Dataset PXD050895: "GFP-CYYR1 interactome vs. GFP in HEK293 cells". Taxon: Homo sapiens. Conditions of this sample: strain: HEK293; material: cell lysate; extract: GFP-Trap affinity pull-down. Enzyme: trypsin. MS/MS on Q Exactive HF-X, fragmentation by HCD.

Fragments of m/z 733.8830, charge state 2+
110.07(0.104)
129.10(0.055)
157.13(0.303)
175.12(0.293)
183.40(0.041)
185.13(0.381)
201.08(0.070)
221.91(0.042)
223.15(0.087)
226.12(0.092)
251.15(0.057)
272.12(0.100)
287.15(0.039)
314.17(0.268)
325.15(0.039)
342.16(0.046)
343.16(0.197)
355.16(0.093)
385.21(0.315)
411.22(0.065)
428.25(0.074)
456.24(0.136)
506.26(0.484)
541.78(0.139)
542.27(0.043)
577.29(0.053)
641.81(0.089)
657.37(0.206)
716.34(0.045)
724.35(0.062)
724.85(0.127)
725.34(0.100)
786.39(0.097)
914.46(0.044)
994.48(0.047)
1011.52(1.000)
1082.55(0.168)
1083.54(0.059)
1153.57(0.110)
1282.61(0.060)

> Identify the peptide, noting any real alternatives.
AIEAAPQEPEQKR
ID confidence: very high

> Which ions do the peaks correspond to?
y1 (175.12); y5 (657.37); y7 (914.46); y8 (1011.52); y8++ (506.26); y9 (1082.55); y9++ (541.78); b2 (185.13); b3 (314.17); b4 (385.21); b5 (456.24); y8-NH3 (994.48); a2 (157.13); a5 (428.25); EA internal (201.08); PQ internal (226.12)

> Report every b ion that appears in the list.
b2, b3, b4 and b5.

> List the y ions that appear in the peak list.
y1, y5, y7, y8 and y9.